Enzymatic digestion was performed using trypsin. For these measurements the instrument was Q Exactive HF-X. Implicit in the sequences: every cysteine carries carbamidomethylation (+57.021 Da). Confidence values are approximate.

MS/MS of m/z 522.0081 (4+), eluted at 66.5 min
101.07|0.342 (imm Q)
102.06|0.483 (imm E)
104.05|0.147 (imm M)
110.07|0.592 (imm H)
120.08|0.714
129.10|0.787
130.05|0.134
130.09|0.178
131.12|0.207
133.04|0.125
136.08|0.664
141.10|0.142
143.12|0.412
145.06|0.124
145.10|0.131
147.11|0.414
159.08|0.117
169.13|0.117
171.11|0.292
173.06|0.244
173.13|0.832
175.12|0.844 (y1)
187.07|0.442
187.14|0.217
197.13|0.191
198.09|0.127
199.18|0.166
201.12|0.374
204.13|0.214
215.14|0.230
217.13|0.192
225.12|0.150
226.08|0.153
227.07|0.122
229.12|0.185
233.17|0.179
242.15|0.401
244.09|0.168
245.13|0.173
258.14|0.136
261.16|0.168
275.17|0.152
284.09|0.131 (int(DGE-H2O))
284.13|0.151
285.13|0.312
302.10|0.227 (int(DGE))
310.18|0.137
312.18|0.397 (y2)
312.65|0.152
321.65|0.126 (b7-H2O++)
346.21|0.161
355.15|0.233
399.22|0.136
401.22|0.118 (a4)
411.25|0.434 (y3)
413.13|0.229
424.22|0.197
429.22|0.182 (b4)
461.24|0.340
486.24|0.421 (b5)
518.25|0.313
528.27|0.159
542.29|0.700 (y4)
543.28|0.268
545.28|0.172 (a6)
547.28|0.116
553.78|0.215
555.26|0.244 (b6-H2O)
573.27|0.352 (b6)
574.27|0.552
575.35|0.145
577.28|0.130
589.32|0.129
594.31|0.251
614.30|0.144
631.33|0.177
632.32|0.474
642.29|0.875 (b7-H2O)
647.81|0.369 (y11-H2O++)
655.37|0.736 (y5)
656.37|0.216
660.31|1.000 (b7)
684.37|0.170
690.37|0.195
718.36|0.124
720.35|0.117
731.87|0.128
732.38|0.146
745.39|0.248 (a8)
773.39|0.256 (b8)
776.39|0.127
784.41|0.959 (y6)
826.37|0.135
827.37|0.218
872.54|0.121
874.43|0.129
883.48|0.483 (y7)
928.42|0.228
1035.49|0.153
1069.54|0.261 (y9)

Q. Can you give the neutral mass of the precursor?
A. Using (m/z − 1.00728) × 4, the mass is 2084.003 Da.

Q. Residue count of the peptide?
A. Peptide length = 19 residues.

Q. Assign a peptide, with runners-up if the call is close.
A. RSQGGSSIQDGEVELMVHR
P(correct): 99%
Next best: -

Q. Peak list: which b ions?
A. b4, b5, b6, b7 and b8.